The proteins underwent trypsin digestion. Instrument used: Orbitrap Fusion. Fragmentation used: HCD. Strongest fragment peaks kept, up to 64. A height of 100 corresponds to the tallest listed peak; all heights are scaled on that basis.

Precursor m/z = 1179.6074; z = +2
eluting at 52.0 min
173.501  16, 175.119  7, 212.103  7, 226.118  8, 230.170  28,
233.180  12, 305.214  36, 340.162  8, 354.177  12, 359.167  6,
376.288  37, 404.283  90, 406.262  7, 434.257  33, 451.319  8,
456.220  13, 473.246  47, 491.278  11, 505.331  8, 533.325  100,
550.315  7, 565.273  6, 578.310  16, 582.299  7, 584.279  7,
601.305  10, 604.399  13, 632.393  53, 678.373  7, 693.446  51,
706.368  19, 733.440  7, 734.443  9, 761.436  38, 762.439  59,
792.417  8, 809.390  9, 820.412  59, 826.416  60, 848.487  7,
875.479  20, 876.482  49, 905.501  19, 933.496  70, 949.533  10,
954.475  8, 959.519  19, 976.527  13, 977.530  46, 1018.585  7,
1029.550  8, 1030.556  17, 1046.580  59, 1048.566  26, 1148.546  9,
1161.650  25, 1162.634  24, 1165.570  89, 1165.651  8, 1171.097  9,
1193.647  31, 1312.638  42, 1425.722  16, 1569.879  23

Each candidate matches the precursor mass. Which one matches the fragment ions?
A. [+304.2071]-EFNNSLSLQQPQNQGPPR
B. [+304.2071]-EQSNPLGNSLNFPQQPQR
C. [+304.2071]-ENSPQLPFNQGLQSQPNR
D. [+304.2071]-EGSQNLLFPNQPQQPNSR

D, i.e. [+304.2071]-EGSQNLLFPNQPQQPNSR. Tally of matched b and y ions: 2 for A, 3 for B, 3 for C and 16 for D.

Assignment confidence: very high, 99%
Explained peaks: {"175.119": "y1", "212.103": "int PN", "226.118": "int QP", "305.214": "cleaved tag", "340.162": "int PNQ", "354.177": "int QPQ", "359.167": "y3-NH3", "406.262": "a1", "434.257": "b1", "456.220": "y4-NH3", "473.246": "y4", "491.278": "b2", "550.315": "a3", "565.273": "int PNQPQ", "578.310": "b3", "584.279": "y5-NH3", "601.305": "y5", "678.373": "a4", "706.368": "b4", "792.417": "a5", "809.390": "y7-NH3", "820.412": "b5", "826.416": "y7", "905.501": "a6", "933.496": "b6", "954.475": "y8", "1018.585": "a7", "1029.550": "b7-NH3", "1046.580": "b7", "1148.546": "y10-NH3", "1165.570": "y10", "1165.651": "a8", "1171.097": "precursor-NH3++", "1193.647": "b8", "1312.638": "y11", "1425.722": "y12"}